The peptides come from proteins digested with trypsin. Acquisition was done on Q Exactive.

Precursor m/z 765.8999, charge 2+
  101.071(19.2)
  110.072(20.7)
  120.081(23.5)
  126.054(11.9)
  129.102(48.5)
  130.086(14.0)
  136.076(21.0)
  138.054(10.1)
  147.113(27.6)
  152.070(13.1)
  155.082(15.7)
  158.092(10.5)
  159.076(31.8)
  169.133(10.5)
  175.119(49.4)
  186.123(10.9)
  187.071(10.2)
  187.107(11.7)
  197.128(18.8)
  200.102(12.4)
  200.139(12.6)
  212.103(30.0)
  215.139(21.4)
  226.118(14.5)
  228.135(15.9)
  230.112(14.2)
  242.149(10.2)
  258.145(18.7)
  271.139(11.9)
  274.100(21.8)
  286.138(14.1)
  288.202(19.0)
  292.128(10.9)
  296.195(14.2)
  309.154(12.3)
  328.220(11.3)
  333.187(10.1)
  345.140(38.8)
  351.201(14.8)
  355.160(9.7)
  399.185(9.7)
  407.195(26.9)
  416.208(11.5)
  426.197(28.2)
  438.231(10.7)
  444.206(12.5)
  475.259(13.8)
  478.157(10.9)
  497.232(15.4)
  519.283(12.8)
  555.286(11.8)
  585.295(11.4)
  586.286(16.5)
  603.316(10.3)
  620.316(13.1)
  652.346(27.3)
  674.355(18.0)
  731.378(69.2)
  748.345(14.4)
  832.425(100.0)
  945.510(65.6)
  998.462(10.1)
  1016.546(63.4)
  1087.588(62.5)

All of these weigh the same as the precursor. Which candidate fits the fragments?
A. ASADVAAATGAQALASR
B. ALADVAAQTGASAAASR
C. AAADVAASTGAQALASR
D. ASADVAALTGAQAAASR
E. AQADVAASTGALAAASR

D, peptide ASADVAALTGAQAAASR. b and y ions matched: 10 for A, 3 for B, 2 for C, 15 for D and 5 for E.

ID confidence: near certain
Peak identities:
101.071 → immonium Q
158.092 → y(1)-NH3
159.076 → b(2)
175.119 → y(1)
187.071 → int AD
197.128 → int LT-H2O
200.102 → int AQ
212.103 → b(3)-H2O
215.139 → int LT
230.112 → b(3)
242.149 → int VAA
271.139 → int AQA
274.100 → int SAD
286.138 → int ADV
333.187 → y(3)
345.140 → b(4)
426.197 → b(5)-H2O
444.206 → b(5)
475.259 → y(5)
497.232 → b(6)-H2O
586.286 → b(7)
603.316 → y(6)
674.355 → y(7)
731.378 → y(8)
832.425 → y(9)
945.510 → y(10)
1016.546 → y(11)
1087.588 → y(12)